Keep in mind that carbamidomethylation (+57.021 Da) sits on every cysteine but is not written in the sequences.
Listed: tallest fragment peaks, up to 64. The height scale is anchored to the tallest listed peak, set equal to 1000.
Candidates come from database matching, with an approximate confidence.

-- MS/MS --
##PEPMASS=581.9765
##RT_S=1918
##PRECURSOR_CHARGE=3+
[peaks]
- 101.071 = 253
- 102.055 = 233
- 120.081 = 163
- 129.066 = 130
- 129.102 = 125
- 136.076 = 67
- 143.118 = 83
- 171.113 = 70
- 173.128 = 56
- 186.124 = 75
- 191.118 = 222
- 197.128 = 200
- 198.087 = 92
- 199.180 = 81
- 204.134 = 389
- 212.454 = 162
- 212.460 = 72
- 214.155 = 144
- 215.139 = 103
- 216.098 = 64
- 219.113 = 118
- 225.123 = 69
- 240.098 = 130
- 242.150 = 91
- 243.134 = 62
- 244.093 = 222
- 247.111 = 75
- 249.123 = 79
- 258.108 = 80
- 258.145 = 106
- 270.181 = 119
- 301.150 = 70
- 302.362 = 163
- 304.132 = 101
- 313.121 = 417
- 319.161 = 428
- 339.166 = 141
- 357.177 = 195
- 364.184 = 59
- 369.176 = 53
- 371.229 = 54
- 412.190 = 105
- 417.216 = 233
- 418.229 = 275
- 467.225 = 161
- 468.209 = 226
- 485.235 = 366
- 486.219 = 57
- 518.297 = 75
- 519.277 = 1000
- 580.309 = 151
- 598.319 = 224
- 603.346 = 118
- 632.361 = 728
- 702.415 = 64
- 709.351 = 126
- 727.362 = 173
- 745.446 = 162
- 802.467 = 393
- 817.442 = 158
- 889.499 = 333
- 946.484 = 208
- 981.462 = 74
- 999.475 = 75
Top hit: QINELEQSGLITVDGK
Confidence in the match: 99%
Modified residues: none; Precursor mass error: +1.5 ppm; Bond coverage: 12 of 15; Measured neutral mass: 1742.908 Da
Marked peaks:
- 101.071: a_1
- 102.055: Imm-E
- 129.102: y_1-H2O
- 143.118: int GL-CO
- 171.113: int GL
- 186.124: y_2-H2O
- 197.128: int IT-H2O
- 198.087: int QS-H2O
- 204.134: y_2
- 214.155: a_2
- 215.139: int IT
- 216.098: int QS
- 225.123: b_2-NH3
- 240.098: int EQ-H2O
- 242.150: b_2
- 243.134: int EL
- 244.093: int NE
- 258.108: int EQ
- 258.145: int SGL
- 301.150: y_3-H2O
- 319.161: y_3
- 339.166: b_3-NH3
- 357.177: int INE
- 371.229: int SGLI
- 418.229: y_4
- 467.225: b_4-H2O
- 468.209: b_4-NH3
- 485.235: b_4
- 486.219: int NELE
- 519.277: y_5
- 580.309: b_5-H2O
- 598.319: b_5
- 632.361: y_6
- 709.351: b_6-H2O
- 727.362: b_6
- 745.446: y_7
- 802.467: y_8
- 889.499: y_9
- 981.462: b_9-H2O
- 999.475: b_9
Probably co-isolated: AFEDVSELVR (2+), giving b_2 219.113, y_5 603.346, y_6 702.415, y_7 817.442, y_8 946.484

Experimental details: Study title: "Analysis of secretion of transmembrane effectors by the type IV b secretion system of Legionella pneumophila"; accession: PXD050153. This sample is of Legionella pneumophila origin. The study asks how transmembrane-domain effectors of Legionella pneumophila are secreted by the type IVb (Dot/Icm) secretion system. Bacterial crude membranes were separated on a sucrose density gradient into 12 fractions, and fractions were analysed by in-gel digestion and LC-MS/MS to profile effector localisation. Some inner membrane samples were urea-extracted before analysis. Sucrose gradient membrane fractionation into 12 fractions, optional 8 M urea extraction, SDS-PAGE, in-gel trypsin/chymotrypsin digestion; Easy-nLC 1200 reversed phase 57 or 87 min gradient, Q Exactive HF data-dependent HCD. Digested with trypsin. Ion dissociation was performed by HCD.